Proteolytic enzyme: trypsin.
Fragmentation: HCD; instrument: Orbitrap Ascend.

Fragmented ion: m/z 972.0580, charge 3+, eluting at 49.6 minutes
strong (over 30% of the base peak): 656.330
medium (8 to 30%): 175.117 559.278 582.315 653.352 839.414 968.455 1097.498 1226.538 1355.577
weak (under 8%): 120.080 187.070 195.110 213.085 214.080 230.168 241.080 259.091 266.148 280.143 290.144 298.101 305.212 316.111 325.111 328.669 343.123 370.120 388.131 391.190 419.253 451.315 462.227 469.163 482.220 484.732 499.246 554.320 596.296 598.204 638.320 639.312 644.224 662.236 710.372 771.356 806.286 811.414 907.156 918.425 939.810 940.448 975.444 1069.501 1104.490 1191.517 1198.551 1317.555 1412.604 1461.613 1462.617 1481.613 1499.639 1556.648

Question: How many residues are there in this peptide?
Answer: It has 24 residues.

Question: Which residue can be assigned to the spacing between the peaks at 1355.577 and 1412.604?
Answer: Observed difference: 57.027. Matching residue: glycine (G). Residue mass: 57.021.

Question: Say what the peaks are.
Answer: 175.117 [y1 +R], 290.144 [y2 +D], 391.190 [y3 +T], 462.227 [y4 +A], 559.278 [y5 +P], 280.143 [y5²⁺], 656.330 [y6 +P], 328.669 [y6²⁺], 771.356 [y7 +D], 918.425 [y8 +F], 975.444 [y9 +G], 1104.490 [y10 +E], 1191.517 [y11 +S], 419.253 [b1 +[+304.2071]-N], 582.315 [b2 +Y], 653.352 [b3 +A], 710.372 [b4 +G], 839.414 [b5 +E], 968.455 [b6 +E], 1097.498 [b7 +E], 1226.538 [b8 +E], 1355.577 [b9 +E], 1412.604 [b10 +G], 1499.639 [b11 +S], 1556.648 [b12 +G], 638.320 [y6-H2O], 1317.555 [y13-H3PO4], 1461.613 [y15-H3PO4], 1481.613 [b11-H2O], 554.320 [a2], 811.414 [a5], 1069.501 [a7], 1198.551 [a8], 187.070 [internal-GE], 195.110 [internal-PP], 213.085 [internal-DP], 241.080 [internal-EE-H2O], 259.091 [internal-EE], 266.148 [internal-PPA], 298.101 [internal-GEE-H2O], 316.111 [internal-GEE], 370.120 [internal-EEE-H2O], 388.131 [internal-EEE], 482.220 [internal-PPATD], 120.080 [immonium F], 305.212 [intact tag], 1462.617 [y15-H3PO4+i]

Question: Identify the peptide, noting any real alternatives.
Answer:
* [+304.2071]-NYAGEEEEEGSGS[+79.9663]SEGFDPPATDR (prob. 0.90)
* [+304.2071]-NYAGEEEEEGSGSS[+79.9663]EGFDPPATDR (prob. 0.05)
The fragments leave the site open.

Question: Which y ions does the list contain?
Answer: y1, y2, y3, y4, y5, y6, y7, y8, y9, y10 and y11.